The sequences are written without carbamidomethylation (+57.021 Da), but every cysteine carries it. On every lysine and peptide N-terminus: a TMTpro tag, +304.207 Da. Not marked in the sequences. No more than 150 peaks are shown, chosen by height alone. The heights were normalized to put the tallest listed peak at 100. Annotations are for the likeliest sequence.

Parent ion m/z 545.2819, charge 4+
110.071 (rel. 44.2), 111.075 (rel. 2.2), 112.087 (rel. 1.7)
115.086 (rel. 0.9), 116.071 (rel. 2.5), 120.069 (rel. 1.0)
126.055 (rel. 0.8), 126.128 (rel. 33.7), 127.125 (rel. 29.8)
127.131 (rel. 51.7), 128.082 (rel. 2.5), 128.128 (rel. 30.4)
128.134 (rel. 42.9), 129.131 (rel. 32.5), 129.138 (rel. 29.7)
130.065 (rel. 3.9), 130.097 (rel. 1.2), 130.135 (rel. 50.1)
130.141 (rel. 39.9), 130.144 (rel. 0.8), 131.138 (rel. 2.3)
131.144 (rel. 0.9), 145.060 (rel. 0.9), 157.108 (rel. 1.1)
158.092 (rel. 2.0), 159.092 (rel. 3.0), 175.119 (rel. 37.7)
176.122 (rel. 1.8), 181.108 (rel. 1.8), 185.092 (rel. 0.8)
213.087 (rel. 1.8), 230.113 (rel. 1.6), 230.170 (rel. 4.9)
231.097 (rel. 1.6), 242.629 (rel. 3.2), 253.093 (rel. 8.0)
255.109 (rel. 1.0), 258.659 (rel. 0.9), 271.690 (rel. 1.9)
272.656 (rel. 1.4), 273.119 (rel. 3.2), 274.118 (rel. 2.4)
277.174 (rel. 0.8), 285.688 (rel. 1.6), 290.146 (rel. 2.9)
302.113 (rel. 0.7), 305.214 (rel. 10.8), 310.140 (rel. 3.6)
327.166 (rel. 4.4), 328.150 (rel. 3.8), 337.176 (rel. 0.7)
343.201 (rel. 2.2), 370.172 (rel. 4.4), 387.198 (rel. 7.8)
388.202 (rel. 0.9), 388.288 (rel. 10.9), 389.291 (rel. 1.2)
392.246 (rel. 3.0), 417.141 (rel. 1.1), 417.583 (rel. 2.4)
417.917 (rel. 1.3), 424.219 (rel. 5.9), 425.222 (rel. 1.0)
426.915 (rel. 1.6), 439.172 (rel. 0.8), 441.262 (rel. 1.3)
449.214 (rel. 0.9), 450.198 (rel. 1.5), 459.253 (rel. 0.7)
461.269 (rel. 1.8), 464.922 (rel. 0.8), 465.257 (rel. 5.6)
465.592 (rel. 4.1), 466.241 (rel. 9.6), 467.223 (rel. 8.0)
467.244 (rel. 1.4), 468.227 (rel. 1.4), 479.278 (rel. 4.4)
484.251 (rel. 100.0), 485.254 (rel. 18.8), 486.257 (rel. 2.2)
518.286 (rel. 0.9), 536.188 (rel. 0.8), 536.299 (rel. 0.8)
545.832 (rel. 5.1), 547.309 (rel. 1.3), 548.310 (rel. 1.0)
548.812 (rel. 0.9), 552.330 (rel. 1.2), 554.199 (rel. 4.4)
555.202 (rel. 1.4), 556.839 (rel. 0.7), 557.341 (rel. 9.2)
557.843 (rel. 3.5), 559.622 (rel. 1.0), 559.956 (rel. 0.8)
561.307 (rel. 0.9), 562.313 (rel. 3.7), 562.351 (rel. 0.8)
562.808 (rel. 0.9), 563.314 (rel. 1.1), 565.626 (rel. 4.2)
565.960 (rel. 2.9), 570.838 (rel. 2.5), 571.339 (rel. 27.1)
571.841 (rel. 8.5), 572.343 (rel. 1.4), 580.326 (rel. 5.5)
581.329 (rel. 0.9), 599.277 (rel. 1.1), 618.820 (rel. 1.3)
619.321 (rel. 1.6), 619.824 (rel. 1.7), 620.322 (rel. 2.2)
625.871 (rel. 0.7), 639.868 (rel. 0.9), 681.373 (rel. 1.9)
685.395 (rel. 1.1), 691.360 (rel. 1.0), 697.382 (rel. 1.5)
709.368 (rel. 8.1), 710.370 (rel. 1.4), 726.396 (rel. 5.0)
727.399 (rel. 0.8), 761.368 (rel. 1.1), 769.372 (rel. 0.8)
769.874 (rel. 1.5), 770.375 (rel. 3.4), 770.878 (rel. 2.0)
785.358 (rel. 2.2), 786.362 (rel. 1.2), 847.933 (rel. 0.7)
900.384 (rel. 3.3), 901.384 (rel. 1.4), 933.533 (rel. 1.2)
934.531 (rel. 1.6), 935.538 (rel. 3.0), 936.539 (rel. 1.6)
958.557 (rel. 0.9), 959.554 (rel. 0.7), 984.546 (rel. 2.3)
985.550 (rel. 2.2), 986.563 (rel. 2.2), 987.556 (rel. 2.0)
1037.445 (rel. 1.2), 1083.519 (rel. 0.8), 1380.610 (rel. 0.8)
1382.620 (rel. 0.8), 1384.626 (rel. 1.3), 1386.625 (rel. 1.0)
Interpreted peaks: 175.119 is y1 +R, 290.146 is y2 +D, 387.198 is y3 +P, 484.251 is y4 +P, 242.629 is y4^2, 599.277 is y5 +D, 785.358 is y6 +W, 900.384 is y7 +D, 1037.445 is y8 +H, 392.246 is b1 +S, 479.278 is b2 +S, 580.326 is b3 +T, 709.368 is b4 +E, 571.339 is b5^2 +K, 639.868 is b6^2 +H, 426.915 is b6^3, 697.382 is b7^2 +D, 465.257 is b7^3, 847.933 is b9^2 +WD, 565.626 is b9^3, 157.108 is y1-18, 158.092 is y1-17, 273.119 is y2-17, 370.172 is y3-17, 466.241 is y4-18, 467.223 is y4-17, 461.269 is b2-18, 562.313 is b3-18, 691.360 is b4-18, 552.330 is a3, 681.373 is a4, 185.092 is internal-DP-28, 213.087 is internal-DP, 231.097 is internal-TE, 253.093 is internal-HD, 274.118 is internal-DW-28, 302.113 is internal-DW, 310.140 is internal-DPP, 417.141 is internal-DWD, 439.172 is internal-HDW, 554.199 is internal-HDWD, 562.351 is internal-EK, 685.395 is internal-KHD, 110.071 is imm(H), 112.087 is imm(R-17), 159.092 is imm(W), 305.214 is intact tag, 126.128 is reporter ion, 127.125 is reporter ion, 127.131 is reporter ion, 128.128 is reporter ion, 128.134 is reporter ion, 129.131 is reporter ion, 129.138 is reporter ion, 130.135 is reporter ion, 130.141 is reporter ion, 130.144 is reporter ion, 131.138 is reporter ion, 131.144 is reporter ion, 111.075 is imm(H) isotope, 176.122 is y1 isotope, 388.202 is y3 isotope, 465.592 is b7^3 isotope, 467.244 is y4-18 isotope, 468.227 is y4-17 isotope, 485.254 is y4 isotope, 486.257 is y4 2nd isotope, 555.202 is internal-HDWD isotope, 563.314 is b3-18 isotope, 565.960 is b9^3 isotope, 571.841 is b5^2 isotope, 572.343 is b5^2 2nd isotope, 581.329 is b3 isotope, 710.370 is b4 isotope, 786.362 is y6 isotope, 901.384 is y7 isotope
Possible identities: {"SSTEKHDWDPPDR": "secure"}
Mods: only the fixed ones | Precursor mass error: -0.6 ppm | Protein match: Sorbin and SH3 domain-containing protein 2 (SORBS2, O94875) | Taxon: Homo sapiens | Neutral mass: 2177.098 Da | Order not shown by the fragments: none

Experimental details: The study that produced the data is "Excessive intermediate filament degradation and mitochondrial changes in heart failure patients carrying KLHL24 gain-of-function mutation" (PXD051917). Sample origin: Homo sapiens. Proteins were subjected to digestion with trypsin. The fragmentation method was HCD, and the measurements were made on Orbitrap Exploris 480.